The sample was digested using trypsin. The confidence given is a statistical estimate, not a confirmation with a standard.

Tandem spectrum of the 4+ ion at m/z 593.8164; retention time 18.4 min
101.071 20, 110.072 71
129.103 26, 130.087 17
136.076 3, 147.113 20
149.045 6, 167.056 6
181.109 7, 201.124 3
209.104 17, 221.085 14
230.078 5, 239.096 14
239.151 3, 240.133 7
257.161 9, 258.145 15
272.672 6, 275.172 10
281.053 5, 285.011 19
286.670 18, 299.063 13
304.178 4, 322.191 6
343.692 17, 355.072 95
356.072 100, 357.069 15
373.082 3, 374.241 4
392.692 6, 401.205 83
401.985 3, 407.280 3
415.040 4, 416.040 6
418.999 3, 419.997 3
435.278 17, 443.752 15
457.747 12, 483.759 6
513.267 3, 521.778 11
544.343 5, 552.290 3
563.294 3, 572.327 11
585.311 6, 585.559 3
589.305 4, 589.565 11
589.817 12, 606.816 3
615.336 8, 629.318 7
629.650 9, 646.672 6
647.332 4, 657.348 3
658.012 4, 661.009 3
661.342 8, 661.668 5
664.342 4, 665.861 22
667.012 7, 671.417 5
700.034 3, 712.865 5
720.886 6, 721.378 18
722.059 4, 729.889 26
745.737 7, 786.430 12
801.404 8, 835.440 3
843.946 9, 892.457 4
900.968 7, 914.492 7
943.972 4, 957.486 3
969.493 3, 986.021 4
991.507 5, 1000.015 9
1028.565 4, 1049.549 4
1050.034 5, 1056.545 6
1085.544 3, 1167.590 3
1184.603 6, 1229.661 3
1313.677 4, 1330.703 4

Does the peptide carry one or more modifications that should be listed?
No, none to report.

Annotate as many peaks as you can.
101.071: Imm-Q | 110.072: Imm-H | 129.103: y1-H2O | 130.087: y1-NH3 | 147.113: y1 | 181.109: a2 | 201.124: int. SL | 209.104: b2 | 230.078: int. ND | 257.161: y2-H2O | 258.145: y2-NH3 | 275.172: y2 | 286.670: b5^2 | 304.178: b3-H2O | 322.191: b3 | 343.692: b6^2 | 374.241: y3 | 392.692: b7-NH3^2 | 401.205: b7^2 | 407.280: a4 | 435.278: b4 | 457.747: b8^2 | 513.267: b9-NH3^2 | 521.778: b9^2 | 563.294: b10-H2O^2 | 572.327: b5 | 589.565: p-NH3^4 | 589.817: p-NH3^4 13C | 606.816: b11-H2O^2 | 615.336: y11^2 | 629.318: b17^3 | 629.650: b17^3 13C | 646.672: y17^3 | 657.348: y12-NH3^2 | 665.861: y12^2 | 667.012: b18^3 | 671.417: y6 | 700.034: b19^3 | 720.886: y13-H2O^2 | 721.378: y13-NH3^2 | 722.059: y19^3 | 729.889: y13^2 | 745.737: y20^3 | 786.430: y14^2 | 801.404: b7 | 835.440: y15-NH3^2 | 843.946: y15^2 | 892.457: y16-NH3^2 | 900.968: y16^2 | 914.492: b8 | 969.493: y17^2 | 991.507: b18-NH3^2 | 1000.015: b18^2 | 1049.549: b19^2 | 1229.661: y11 | 1313.677: y12-NH3 | 1330.703: y12

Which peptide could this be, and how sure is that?
* HALLHNDIQTSNNSRPSLVQK (99%)

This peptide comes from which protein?
Sporulation protein RMD1 (RMD1, Q03441), residues 12 to 32.